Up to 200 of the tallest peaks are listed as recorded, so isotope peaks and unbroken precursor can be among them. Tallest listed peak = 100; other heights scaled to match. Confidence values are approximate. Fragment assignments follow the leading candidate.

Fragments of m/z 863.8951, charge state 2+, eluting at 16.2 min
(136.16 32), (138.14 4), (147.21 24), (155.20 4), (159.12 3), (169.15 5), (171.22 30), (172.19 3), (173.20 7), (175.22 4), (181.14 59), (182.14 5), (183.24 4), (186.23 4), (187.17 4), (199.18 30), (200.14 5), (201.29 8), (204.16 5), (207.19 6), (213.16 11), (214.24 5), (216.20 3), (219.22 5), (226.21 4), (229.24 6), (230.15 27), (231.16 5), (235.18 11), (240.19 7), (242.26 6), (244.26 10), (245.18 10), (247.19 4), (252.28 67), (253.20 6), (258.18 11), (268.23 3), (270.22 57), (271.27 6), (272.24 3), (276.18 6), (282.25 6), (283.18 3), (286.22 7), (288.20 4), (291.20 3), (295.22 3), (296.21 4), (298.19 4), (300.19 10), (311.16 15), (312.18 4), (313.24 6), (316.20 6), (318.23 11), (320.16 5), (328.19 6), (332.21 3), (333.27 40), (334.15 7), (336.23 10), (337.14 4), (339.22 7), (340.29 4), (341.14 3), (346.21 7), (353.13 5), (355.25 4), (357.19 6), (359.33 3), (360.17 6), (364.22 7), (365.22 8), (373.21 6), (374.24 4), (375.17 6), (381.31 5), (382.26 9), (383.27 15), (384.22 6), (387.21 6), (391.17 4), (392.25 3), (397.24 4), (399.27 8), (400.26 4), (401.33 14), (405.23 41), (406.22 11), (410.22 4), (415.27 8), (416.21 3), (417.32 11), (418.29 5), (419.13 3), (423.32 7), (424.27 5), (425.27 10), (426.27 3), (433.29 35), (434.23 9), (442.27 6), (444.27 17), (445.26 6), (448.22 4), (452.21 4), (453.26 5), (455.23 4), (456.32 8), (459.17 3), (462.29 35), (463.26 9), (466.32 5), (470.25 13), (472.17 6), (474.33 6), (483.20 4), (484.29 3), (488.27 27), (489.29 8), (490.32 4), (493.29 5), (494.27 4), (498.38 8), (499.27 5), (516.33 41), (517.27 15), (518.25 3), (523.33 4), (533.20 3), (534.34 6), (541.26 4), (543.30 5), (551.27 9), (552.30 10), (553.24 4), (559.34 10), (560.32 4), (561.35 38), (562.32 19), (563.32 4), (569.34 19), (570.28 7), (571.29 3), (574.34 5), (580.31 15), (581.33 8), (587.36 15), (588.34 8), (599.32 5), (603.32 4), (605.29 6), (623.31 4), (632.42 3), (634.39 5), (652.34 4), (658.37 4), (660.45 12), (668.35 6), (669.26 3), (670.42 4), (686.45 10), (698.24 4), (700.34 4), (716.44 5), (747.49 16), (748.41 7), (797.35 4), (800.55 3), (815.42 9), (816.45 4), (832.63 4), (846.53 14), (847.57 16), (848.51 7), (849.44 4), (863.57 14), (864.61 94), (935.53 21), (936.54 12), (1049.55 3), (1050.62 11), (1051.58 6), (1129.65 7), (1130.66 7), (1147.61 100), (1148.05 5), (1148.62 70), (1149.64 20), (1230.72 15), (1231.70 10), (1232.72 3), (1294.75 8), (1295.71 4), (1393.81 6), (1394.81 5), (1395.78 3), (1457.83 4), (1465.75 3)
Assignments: 147.21 y1, 276.18 y2, 333.27 y3, 462.29 y4, 561.35 y5, 660.45 y6, 747.49 y7, 935.53 y9, 1050.62 y10, 1147.61 y11, 1294.75 y12, 815.42 y15^2+, 199.18 b2, 270.22 b3, 433.29 b4, 580.31 b5, 258.18 y2-H2O, 316.20 y3-NH3, 444.27 y4-H2O, 1129.65 y11-H2O, 181.14 b2-H2O, 252.28 b3-H2O, 415.27 b4-H2O, 1049.55 b10-H2O, 171.22 a2, 242.26 a3, 405.23 a4, 552.30 a5, 136.16 immonium Y, 416.21 b4-H2O iso1, 434.23 b4 iso1, 463.26 y4 iso1, 748.41 y7 iso1, 936.54 y9 iso1, 1051.58 y10 iso1, 1295.71 y12 iso1
First choice: PTAYM(ox)PDSTSVVEGEK
Certainty: 0.99
Alternatives: -
Theoretical neutral mass: 1725.7767 Da
Error: -0.6 ppm
Intensity explained: 39%
Bonds covered: 14 of 15
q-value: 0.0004
Taxon: Apis mellifera
Measured neutral mass: 1725.776 Da
Order taken from the database: S8-T9

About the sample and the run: The sample derives from Apis mellifera. The study maps the cell surface proteome (surfaceome) of honey bee hemocytes to catalogue proteins that mediate immune cell interactions. Hemocytes were shaved with trypsin to release surface peptides, which were analysed by shotgun proteomics alongside transcriptomics. Recorded for this sample: material: hemocytes; extract: cell-surface tryptic shaving peptides. Enzyme used for proteolysis: trypsin. These are HCD spectra acquired on Orbitrap Exploris 240. Fragment tolerance: 0.5 m/z.